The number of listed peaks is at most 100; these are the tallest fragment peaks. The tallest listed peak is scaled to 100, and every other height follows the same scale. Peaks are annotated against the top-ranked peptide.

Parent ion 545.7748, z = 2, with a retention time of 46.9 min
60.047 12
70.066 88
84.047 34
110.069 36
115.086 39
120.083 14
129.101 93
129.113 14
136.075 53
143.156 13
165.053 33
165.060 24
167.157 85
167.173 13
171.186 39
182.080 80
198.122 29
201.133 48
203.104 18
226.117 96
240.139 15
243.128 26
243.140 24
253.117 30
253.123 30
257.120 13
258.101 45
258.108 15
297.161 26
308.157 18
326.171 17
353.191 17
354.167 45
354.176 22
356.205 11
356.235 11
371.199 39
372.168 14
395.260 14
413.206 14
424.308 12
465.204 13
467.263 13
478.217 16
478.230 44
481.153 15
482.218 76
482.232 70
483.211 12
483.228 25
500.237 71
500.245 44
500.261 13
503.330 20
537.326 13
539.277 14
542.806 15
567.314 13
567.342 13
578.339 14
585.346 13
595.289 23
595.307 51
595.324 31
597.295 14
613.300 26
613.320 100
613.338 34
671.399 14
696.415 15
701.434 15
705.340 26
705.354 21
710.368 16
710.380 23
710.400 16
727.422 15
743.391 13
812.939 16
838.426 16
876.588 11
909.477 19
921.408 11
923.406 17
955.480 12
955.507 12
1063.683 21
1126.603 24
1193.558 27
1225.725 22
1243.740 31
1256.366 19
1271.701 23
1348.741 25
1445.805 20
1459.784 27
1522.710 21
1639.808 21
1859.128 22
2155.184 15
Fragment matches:
| m/z | ion |
|---|---|
| 182.080 | y1 |
| 253.117 | y2 |
| 478.230 | y4 |
| 258.108 | b2 |
| 371.199 | b3 |
| 500.237 | b4 |
| 613.320 | b5 |
| 710.368 | b6 |
| 838.426 | b7 |
| 909.477 | b8 |
| 354.167 | b3-NH3 |
| 482.218 | b4-H2O |
| 483.211 | b4-NH3 |
| 595.307 | b5-H2O |
| 70.066 | imm(P) |
| 136.075 | imm(Y) |
Top candidate: QELEIPQAY, near certain
Modified residues: none
Formula: C49H75N11O17
Monoisotopic mass: 1089.5342 Da
Precursor error: +0.7 ppm
Matched intensity: 28%
Cleavages seen: 7 of 8
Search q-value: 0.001
Protein: PAN2-PAN3 deadenylation complex catalytic subunit PAN2 (PAN2, Q504Q3)
Location: 629-637
Observed mass: 1089.535 Da

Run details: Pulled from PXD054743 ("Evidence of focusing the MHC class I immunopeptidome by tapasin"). Sample organism: Homo sapiens. Recorded for this sample: strain: LCL 721.220; material: B-lymphoblast cell line; genotype: HLA-B*44:02 with tapasin; extract: MHC class I immunoaffinity purified peptides, acid eluted; fraction: 6. No enzymatic digestion preceded the measurement of these peptides. Instrument used: TripleTOF 5600.